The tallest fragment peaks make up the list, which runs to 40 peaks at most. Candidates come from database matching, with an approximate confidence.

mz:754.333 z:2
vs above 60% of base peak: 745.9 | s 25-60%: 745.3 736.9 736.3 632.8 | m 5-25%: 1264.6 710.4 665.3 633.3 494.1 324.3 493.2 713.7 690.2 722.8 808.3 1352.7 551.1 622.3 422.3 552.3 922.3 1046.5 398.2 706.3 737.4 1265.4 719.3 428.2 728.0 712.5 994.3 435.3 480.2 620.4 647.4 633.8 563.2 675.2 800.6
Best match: QDPSSANGEEAFQK (99%)
Modified residues: none; Elemental formula: C62H94N18O26; Explained intensity: 30%; Backbone bonds with an ion: 8 of 13; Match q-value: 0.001; Source protein: FH2 domain-containing protein (AB1Y20_021550, A0AB34JK53); Measured neutral mass: 1506.651 Da
Fragment ions:
- y3, 422.3
- b4, 428.2
- y4, 493.2
- y5, 622.3
- y12++, 632.8
- y13++, 690.2
- precursor-H2O++, 745.3
- y7, 808.3
- y8, 922.3
- y12, 1264.6
- y12 13C, 1265.4

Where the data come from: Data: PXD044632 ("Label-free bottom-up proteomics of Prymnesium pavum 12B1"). Species sampled: Prymnesium parvum. Conditions of this sample: strain: 12B1; material: lyophilized cell pellet; extract: tryptic peptides (urea/SDS lysate). Proteins were cut into peptides with trypsin. Mass spectrometer Orbitrap Fusion, fragmentation CID. Fragment m/z values are accurate only to about 0.5.